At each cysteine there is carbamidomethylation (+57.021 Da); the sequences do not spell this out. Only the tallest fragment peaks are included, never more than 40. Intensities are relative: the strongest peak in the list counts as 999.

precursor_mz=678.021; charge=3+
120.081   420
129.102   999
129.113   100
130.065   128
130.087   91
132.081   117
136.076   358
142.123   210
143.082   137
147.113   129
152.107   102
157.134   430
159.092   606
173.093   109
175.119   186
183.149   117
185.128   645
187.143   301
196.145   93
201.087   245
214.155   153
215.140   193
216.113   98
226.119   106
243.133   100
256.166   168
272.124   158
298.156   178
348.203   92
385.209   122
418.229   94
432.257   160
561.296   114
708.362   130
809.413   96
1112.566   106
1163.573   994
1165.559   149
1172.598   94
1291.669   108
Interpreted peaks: 120.081 immonium F | 129.113 immonium R | 143.082 int. AA | 157.134 a2 | 159.092 immonium W | 173.093 int. AE-CO | 175.119 y1 | 185.128 b2 | 201.087 int. AE | 215.140 int. EL-CO | 226.119 int. PQ | 243.133 int. EL | 256.166 b3 | 272.124 int. AAE | 385.209 b4 | 432.257 y4 | 561.296 y5 | 708.362 y6 | 809.413 y7 | 1163.573 y10 | 1291.669 y11
Sequence: IAAELGWKPQETFESGIR
How sure: near certain
Modified residues: none; From protein: dTDP-glucose 4,6-dehydratase (rffG, B4F1W1); Observed mass: 2031.041 Da

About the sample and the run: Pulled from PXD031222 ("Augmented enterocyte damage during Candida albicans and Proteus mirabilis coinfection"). Species in the dataset: Candida albicans and Proteus mirabilis HI4320. Sample details: strain: HI4320; medium: KBM cell culture medium; treatment: none (unconditioned medium); time: 5 h. Enzymatic digestion was performed using trypsin. The instrument in this experiment was Q Exactive HF.